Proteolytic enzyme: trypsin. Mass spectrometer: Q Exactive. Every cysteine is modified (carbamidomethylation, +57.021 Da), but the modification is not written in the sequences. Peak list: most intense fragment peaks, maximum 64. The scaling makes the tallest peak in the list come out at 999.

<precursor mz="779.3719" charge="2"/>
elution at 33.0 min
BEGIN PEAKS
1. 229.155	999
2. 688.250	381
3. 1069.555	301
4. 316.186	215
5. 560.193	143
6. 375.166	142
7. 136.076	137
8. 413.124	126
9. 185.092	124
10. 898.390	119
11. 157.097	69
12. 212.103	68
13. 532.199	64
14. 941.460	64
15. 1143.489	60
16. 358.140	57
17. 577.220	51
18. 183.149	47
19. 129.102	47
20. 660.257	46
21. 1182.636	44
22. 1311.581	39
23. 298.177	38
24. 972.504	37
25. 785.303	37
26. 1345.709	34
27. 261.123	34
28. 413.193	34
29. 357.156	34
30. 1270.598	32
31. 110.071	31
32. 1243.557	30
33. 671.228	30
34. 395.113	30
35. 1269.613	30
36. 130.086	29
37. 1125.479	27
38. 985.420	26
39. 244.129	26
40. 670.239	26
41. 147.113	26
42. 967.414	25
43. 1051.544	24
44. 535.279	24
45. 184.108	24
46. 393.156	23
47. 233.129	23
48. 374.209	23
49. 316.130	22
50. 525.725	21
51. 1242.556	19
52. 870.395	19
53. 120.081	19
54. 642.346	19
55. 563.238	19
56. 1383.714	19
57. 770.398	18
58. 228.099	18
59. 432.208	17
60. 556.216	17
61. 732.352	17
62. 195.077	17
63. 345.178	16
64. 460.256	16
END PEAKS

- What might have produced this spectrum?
  CDHFQPISTGVSPL
Posterior probability: 0.99

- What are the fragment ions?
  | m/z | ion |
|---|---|
| 229.155 | y2 +PL |
| 316.186 | y3 +S |
| 413.124 | b3 +CDH |
| 560.193 | b4 +F |
| 688.250 | b5 +Q |
| 785.303 | b6 +P |
| 898.390 | b7 +I |
| 985.420 | b8 +S |
| 1143.489 | b10 +TG |
| 1242.556 | b11 +V |
| 298.177 | y3-H2O |
| 642.346 | y7-H2O |
| 395.113 | b3-H2O |
| 670.239 | b5-H2O |
| 671.228 | b5-NH3 |
| 967.414 | b8-H2O |
| 1125.479 | b10-H2O |
| 563.238 | b10-H2O++ |
| 1311.581 | b12-H2O |
| 532.199 | a4 |
| 660.257 | a5 |
| 870.395 | a7 |
| 129.102 | int. GV-CO |
| 157.097 | int. GV |
| 185.092 | int. SP |
| 244.129 | int. GVS |
| 345.178 | int. STGV |
| 413.193 | int. HFQ |
| 110.071 | immonium H |
| 120.081 | immonium F |

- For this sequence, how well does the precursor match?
  We calculate m/z 779.3719, so the error is -0.1 ppm.